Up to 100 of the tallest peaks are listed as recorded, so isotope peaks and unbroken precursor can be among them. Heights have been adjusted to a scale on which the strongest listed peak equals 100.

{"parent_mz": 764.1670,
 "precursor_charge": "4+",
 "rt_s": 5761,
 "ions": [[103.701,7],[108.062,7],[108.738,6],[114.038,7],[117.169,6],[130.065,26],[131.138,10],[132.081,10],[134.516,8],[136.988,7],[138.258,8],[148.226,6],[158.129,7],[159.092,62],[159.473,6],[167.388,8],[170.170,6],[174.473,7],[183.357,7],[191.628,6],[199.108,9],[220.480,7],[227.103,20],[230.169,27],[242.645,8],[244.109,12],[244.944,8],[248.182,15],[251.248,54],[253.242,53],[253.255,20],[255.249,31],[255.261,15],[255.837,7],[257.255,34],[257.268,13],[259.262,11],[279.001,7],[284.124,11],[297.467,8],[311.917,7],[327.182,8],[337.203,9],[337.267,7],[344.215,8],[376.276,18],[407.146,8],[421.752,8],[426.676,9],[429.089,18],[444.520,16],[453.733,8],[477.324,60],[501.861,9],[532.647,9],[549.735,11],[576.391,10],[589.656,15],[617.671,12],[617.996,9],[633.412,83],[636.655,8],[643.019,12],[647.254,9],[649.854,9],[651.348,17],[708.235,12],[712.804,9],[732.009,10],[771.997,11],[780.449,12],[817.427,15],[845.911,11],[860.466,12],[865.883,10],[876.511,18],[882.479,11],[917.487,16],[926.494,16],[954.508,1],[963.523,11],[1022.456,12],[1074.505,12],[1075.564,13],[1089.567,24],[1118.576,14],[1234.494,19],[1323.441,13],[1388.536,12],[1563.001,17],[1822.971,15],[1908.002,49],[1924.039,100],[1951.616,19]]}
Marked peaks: 376.276 y(1) | 477.324 y(2) | 576.391 y(3) | 633.412 y(4) | 876.511 y(6) | 344.215 b(1) | 882.479 b(14)^2 | 617.671 b(15)^3 | 651.348 b(16)^3 | 1089.567 b(18)^2 | 817.427 b(13)-17^2 | 917.487 b(15)-17^2 | 284.124 int PEG | 159.092 imm W | 230.169 cleaved tag | 131.138 reporter
Candidate sequences:
1. [+229.1629]-NIRPASGRPQC[+57.0215]PSLSTPEGWGVTK[+229.1629] (probable, 90%)
Monoisotopic mass: 3052.6282 Da
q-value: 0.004
Observed mass: 3052.639 Da

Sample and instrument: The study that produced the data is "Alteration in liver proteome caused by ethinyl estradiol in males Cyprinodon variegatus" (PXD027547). Material from Cyprinodon variegatus was analysed. The proteins underwent trypsin digestion. Analysis was carried out on LTQ Orbitrap Elite.